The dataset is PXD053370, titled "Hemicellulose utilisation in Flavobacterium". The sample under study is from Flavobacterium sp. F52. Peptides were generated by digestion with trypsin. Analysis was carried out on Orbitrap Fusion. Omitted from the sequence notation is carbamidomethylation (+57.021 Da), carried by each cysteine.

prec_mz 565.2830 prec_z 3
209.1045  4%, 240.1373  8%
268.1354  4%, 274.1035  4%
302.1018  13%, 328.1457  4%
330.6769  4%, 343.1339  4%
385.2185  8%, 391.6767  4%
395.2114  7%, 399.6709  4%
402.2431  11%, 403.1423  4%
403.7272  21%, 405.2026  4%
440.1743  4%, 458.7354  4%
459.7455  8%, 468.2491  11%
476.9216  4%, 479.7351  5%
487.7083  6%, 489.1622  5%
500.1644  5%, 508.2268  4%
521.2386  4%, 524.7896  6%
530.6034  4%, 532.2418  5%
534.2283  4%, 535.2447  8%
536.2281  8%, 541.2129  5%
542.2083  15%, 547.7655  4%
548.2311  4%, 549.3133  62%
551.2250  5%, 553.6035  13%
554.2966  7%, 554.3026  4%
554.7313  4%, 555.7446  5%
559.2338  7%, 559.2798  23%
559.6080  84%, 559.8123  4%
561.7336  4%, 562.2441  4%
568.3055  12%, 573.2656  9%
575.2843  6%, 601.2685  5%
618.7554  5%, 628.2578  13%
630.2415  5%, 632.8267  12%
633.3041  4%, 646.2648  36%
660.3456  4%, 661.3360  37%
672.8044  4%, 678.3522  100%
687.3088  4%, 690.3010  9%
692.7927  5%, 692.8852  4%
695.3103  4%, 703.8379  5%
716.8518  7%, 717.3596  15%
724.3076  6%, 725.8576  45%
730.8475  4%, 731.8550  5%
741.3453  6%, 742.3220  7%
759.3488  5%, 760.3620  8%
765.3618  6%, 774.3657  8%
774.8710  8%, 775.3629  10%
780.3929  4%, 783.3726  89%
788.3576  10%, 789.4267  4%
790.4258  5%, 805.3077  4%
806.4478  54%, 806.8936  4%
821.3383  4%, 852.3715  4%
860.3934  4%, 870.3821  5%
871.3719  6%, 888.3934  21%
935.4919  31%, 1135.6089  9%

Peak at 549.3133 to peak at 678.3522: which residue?
The two peaks differ by 129.0389; this matches glutamate (E), residue mass 129.0426.

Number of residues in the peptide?
A total of 14 residues.

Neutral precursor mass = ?
1692.827 Da, obtained as 3 × (m/z − 1.00728).

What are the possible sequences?
KDEGESLEKEFNLR
Confidence: 0.99
Next best: none

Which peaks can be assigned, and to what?
402.2431 y3
549.3133 y4
678.3522 y5
806.4478 y6
403.7272 y6^2
935.4919 y7
468.2491 y7^2
524.7896 y8^2
1135.6089 y9
568.3055 y9^2
632.8267 y10^2
661.3360 y11^2
725.8576 y12^2
783.3726 y13^2
559.2338 b5
646.2648 b6
759.3488 b7
888.3934 b8
573.2656 b10^2
760.3620 b13^2
385.2185 y3-NH3
660.3456 y5-H2O
330.6769 y5-H2O^2
789.4267 y6-NH3
395.2114 y6-NH3^2
716.8518 y12-H2O^2
774.3657 y13-H2O^2
542.2083 b5-NH3
628.2578 b6-H2O
741.3453 b7-H2O
742.3220 b7-NH3
870.3821 b8-H2O
871.3719 b8-NH3
695.3103 b12-NH3^2
860.3934 a8
559.2798 precursor-H2O^3
559.6080 precursor-NH3^3
274.1035 internal GES
403.1423 internal EGES
774.8710 y13-H2O^2 iso1

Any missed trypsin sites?
The enzyme failed to cut after K1 and K9, giving a count of 2.

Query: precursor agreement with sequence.
Theory gives m/z 565.2846; the error is then -2.8 ppm.

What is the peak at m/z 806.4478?
mz=806.4478; ion=y6; description=the last 6 residues (KEFNLR), charge 1+